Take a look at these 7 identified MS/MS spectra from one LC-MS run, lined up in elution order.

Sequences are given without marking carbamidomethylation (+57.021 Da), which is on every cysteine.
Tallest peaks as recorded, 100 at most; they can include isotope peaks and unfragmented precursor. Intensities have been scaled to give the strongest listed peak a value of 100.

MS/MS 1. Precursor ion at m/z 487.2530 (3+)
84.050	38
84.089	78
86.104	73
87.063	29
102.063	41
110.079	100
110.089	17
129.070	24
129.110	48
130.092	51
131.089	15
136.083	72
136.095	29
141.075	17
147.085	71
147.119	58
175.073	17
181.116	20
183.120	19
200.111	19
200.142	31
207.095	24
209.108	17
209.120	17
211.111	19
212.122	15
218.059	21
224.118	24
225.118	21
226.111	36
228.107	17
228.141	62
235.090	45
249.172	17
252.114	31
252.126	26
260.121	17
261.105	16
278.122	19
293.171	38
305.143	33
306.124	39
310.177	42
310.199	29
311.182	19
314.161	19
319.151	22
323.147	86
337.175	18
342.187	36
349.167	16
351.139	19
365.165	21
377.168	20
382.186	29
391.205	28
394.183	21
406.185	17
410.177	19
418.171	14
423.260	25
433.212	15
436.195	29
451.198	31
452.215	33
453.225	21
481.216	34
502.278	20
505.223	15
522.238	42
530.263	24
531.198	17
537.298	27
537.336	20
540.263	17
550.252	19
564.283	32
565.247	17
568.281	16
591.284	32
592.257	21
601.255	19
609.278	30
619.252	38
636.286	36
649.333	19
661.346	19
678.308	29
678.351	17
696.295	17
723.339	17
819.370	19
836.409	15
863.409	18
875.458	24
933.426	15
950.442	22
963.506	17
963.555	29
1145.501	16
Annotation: 310.177: y(2) +YK, 423.260: y(3) +L, 537.298: y(4) +N, 963.506: y(8), 175.073: b(2) +SS, 696.295: b(7), 875.458: y(7)-NH3, 678.351: y(12)-NH3++, 678.308: b(7)-H2O, 311.182: y(2) iso1
Peptide call: SSANHAQNLNLYK
Posterior probability: 90%
Chemical formula: C62H98N20O21; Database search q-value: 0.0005; Stretches of unproven order: A3-H5, A6-Q7, N8-L9, Y12-K13

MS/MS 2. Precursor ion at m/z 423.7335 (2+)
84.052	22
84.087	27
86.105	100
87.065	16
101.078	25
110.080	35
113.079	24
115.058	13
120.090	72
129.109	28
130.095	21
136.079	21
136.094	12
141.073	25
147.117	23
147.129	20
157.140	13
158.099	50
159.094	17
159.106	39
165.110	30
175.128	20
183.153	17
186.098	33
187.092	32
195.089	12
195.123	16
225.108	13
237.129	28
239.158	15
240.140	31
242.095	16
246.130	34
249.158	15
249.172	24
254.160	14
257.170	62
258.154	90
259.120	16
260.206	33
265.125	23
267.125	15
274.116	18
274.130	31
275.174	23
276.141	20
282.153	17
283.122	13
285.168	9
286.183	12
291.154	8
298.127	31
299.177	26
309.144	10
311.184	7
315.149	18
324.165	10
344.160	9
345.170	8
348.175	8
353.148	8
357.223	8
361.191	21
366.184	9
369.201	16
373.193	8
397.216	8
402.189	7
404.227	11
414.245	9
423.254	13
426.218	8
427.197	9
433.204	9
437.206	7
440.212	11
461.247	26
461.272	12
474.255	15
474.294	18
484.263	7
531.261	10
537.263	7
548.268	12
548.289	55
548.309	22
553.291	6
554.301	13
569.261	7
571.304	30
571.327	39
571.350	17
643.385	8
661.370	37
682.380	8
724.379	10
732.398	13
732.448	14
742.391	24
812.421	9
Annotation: 275.174: y(2) +QK, 461.247: y(3) +W, 548.289: y(4) +S, 661.370: y(5) +L, 732.398: y(6) +A, 299.177: b(3) +NAL, 531.261: y(4)-NH3, 159.094: immonium W
Peptide call: NALSWQK
Posterior probability: 90%
Chemical formula: C38H59N11O11; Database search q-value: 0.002; Stretches of unproven order: Q6-K7

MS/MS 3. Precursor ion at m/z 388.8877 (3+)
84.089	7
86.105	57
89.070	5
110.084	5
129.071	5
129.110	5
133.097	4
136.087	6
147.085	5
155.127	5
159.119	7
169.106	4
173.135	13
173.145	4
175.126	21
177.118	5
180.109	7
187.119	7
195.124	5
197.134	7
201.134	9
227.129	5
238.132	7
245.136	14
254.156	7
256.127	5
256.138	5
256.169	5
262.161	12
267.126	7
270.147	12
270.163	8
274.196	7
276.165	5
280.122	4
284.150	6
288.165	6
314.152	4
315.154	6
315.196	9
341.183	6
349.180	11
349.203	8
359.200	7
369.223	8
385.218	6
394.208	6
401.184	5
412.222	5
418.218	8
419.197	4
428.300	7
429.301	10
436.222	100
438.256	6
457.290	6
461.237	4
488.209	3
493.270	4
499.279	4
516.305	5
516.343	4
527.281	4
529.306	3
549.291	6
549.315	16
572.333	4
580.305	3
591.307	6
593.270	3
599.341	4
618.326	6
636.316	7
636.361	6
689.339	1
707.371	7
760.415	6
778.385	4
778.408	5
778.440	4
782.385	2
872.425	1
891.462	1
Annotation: 349.180: y(3) +SSR, 436.222: y(4) +S, 549.291: y(5) +I, 707.371: y(7) +AS, 778.408: y(8) +A, 529.306: b(6), 419.197: y(4)-NH3, 618.326: y(6)-H2O, 256.127: b(3)-H2O, 256.169: int. IAA
Peptide call: VSSIAASISSSR
Posterior probability: 99%
Chemical formula: C47H85N15O19; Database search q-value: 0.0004; Stretches of unproven order: V1-I4, S10-R12

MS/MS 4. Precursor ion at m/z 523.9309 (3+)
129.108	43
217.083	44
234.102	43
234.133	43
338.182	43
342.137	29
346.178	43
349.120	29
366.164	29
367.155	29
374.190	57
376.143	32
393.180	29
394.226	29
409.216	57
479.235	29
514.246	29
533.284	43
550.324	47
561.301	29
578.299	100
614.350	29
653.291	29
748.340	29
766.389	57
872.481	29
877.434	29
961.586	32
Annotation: 338.182: y(2) +YR, 409.216: y(3) +A, 653.291: y(5) +ED, 578.299: b(5), 479.235: int. LHNN
Peptide call: VLHNNPELEDAYR
Posterior probability: 90%
Chemical formula: C68H104N20O23; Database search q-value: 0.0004; Stretches of unproven order: V1-N5, P6-L8, E9-D10, Y12-R13

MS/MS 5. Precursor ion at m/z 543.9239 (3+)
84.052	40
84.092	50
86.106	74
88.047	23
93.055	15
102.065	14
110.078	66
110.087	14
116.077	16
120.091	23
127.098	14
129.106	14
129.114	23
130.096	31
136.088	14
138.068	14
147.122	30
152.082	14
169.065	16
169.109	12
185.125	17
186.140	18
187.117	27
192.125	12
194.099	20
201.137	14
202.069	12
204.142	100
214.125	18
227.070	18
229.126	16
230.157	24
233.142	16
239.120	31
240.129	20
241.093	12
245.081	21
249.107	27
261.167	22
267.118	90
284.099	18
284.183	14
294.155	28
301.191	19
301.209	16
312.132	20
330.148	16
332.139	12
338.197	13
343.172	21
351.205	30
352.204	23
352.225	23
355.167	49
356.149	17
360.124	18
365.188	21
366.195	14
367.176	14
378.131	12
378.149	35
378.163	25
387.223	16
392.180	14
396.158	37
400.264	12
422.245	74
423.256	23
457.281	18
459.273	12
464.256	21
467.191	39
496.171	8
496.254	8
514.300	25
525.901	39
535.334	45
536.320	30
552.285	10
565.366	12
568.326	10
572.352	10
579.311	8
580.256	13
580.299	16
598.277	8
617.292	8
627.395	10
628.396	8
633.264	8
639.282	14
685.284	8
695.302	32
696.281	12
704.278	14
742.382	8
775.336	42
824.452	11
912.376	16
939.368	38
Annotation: 365.188: y(3) +AM[Oxidation]K, 464.256: y(4) +V, 467.191: b(4), 695.302: b(6) +LD, 939.368: b(8) +ED, 514.300: y(5)-CH4SO
Peptide call: HEEALDEDLNVAM[Oxidation]K
Posterior probability: 90%
Chemical formula: C67H108N18O27S; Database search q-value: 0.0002; Stretches of unproven order: H1-A4, L5-D6, E7-D8, L9-N10, A12-K14

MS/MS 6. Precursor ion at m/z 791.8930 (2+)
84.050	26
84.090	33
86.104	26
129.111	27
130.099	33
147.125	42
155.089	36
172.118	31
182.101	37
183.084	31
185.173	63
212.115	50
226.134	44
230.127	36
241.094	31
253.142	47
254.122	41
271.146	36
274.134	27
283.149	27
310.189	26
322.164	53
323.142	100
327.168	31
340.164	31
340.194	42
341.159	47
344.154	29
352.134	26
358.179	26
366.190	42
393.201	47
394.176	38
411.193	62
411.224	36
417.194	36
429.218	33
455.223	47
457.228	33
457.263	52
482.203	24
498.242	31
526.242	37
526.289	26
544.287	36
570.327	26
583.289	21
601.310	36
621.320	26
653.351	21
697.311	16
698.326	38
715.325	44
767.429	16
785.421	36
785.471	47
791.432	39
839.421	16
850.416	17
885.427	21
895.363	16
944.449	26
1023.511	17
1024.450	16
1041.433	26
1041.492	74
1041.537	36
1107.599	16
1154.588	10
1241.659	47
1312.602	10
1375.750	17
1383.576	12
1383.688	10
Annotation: 544.287: y(4), 601.310: y(5) +G, 944.449: y(8) +TQN, 1041.492: y(9) +P, 1154.588: y(10) +I, 1383.688: y(13) +ASA, 271.146: b(3) +QAA, 358.179: b(4) +S, 429.218: b(5) +A, 583.289: y(5)-H2O, 698.326: y(6)-NH3, 1023.511: y(9)-H2O, 340.164: b(4)-H2O, 411.193: b(5)-H2O
Peptide call: QAASAIPTQNGSFYK
Posterior probability: 90%
Chemical formula: C70H107N19O23; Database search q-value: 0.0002; Stretches of unproven order: Q1-A2, T8-N10, S12-K15

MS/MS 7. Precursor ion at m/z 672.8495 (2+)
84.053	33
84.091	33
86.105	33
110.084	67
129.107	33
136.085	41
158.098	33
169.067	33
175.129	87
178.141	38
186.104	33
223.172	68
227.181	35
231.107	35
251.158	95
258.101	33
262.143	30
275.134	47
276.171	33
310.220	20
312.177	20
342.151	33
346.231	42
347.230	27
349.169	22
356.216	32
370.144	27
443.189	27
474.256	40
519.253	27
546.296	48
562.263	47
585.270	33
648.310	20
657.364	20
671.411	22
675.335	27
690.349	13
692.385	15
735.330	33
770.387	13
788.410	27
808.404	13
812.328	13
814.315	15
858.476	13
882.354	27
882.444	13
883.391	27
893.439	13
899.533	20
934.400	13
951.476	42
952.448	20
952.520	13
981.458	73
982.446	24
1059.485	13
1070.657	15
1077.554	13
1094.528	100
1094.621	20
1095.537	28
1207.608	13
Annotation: 276.171: y(2) +TR, 519.253: y(4) +NE, 735.330: y(6) +SE, 981.458: y(8) +VF, 1094.528: y(9) +L, 1207.608: y(10) +L, 1095.537: y(9) iso1
Peptide call: HLLVFSENETR
Posterior probability: 85%
Also possible: another sequence or form, 15%
Chemical formula: C59H93N17O19; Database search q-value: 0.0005; Stretches of unproven order: V4-F5, S6-E7, N8-E9, T10-R11

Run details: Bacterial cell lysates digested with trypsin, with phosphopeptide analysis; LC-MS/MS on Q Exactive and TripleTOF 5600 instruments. Sample conditions: organism: Helicobacter pylori. Cleavage enzyme: trypsin.